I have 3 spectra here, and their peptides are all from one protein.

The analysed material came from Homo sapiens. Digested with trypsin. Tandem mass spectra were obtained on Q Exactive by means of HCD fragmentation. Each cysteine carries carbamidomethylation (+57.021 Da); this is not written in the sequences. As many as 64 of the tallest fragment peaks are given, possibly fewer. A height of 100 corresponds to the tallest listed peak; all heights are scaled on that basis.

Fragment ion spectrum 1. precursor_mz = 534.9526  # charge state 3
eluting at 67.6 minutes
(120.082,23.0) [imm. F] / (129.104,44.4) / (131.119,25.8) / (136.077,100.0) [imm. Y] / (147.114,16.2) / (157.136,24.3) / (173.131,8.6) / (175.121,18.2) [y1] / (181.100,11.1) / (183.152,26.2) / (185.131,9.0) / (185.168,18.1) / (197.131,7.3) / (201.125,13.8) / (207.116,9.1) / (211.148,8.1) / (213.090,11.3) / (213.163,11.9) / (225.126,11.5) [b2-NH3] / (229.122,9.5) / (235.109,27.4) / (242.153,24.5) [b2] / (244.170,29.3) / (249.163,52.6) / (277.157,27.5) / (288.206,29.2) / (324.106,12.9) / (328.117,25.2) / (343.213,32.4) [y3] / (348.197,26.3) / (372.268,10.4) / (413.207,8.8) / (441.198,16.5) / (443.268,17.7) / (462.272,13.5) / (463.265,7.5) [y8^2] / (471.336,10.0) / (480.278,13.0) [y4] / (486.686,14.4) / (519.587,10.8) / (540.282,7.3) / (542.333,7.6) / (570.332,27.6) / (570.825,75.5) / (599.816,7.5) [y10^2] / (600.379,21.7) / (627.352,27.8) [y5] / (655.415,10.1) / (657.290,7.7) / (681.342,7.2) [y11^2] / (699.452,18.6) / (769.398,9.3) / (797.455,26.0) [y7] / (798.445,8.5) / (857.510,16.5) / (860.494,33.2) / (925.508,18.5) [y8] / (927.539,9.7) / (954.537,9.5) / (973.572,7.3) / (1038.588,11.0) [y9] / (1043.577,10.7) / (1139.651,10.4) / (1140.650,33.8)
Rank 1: LQYCLQGLFHPAR [near certain, 99%]

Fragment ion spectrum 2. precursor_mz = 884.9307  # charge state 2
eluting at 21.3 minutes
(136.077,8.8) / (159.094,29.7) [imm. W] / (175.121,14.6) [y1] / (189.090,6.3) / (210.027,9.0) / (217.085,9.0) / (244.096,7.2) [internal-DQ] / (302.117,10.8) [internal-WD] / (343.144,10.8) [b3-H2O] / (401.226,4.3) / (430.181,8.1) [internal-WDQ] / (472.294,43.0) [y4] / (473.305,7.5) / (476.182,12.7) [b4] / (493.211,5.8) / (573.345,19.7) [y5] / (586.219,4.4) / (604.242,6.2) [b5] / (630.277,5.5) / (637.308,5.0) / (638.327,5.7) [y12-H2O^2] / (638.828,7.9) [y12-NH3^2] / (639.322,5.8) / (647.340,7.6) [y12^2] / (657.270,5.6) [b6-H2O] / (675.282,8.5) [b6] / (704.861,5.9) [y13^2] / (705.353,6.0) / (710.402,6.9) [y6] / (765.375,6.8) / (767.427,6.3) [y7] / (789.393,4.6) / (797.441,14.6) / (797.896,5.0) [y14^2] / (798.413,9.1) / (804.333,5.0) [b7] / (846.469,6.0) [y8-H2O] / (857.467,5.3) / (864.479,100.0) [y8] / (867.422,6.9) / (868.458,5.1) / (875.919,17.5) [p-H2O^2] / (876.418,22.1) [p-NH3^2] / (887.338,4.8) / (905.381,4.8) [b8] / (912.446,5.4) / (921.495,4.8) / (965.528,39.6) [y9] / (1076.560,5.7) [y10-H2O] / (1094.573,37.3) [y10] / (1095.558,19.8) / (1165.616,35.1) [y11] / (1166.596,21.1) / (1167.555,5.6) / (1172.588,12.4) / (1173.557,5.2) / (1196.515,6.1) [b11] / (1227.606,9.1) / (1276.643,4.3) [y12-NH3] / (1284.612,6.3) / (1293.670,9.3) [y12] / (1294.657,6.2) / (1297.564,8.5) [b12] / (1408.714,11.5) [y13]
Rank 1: SSWDQAETPGHTPSLR [near certain, 99%]

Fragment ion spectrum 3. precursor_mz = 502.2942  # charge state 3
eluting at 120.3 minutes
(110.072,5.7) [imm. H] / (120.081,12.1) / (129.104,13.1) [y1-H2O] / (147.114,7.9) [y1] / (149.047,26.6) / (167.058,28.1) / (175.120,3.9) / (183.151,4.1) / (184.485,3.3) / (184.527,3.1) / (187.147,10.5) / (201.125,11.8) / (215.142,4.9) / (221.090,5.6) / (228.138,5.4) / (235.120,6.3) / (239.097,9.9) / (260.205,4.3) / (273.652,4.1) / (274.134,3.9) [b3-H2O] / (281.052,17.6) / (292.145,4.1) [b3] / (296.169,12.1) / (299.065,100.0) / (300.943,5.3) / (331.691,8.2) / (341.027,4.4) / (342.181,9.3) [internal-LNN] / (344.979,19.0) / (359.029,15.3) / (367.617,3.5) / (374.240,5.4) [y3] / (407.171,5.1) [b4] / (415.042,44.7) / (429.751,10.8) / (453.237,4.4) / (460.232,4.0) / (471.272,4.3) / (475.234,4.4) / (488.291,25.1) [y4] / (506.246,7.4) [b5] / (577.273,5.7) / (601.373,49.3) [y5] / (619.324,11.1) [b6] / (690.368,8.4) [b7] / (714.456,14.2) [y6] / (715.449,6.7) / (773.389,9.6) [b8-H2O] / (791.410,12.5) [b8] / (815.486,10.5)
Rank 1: GPHDVLATLLNNLK [near certain, 99%]

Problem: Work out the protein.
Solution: Splicing factor 3B subunit 1 (SF3B1, O75533).

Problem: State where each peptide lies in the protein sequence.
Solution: SSWDQAETPGHTPSLR (216-231), GPHDVLATLLNNLK (1089-1102), LQYCLQGLFHPAR (1247-1259).

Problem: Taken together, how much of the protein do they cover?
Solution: 3% of the sequence (43 out of 1304 residues).